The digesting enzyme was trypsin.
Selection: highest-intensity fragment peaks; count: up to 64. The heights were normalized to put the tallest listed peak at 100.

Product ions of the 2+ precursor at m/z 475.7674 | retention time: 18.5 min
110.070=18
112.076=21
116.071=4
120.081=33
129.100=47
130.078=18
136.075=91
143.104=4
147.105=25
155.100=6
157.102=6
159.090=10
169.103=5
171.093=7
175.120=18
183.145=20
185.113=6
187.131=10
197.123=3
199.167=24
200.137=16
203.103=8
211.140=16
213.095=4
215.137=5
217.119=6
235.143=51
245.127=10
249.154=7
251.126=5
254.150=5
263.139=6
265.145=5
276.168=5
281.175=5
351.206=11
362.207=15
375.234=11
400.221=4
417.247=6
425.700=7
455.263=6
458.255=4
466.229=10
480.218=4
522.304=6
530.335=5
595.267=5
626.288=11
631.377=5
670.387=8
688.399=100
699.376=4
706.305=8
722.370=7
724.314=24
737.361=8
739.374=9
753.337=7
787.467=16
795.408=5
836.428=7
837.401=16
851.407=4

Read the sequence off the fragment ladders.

The 2+ precursor at m/z 475.7674 corresponds to a neutral mass of 949.520 Da.

In the y series, reading runs from the C-terminus and begins at water plus a proton (19.018):
y1 175.120: +156.102 = R
y3 417.247: +242.127 = a gap that could be E + L/I, or K + N
y4 530.335: +113.088 = L/I
y5 631.377: +101.042 = T
y6 688.399: +57.022 = G
y7 787.467: +99.068 = V
From the end of the y ladder to the whole peptide (MH+): 163.06 = Y

That gives YVGTL{242.127}R; these steps do not settle the rest. L stands for leucine or isoleucine, which have the same mass.

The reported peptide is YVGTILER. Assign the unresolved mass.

The gap of 242.127 is LE, calculated 242.127.
Whole peptide: calculated 949.523 Da, measured 949.520.

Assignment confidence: 99%
Annotated peaks: 136.075 = immonium Y, 175.120 = y1, 235.143 = a2, 245.127 = b2-H2O, 263.139 = b2, 400.221 = y3-NH3, 417.247 = y3, 530.335 = y4, 631.377 = y5, 670.387 = y6-H2O, 688.399 = y6, 787.467 = y7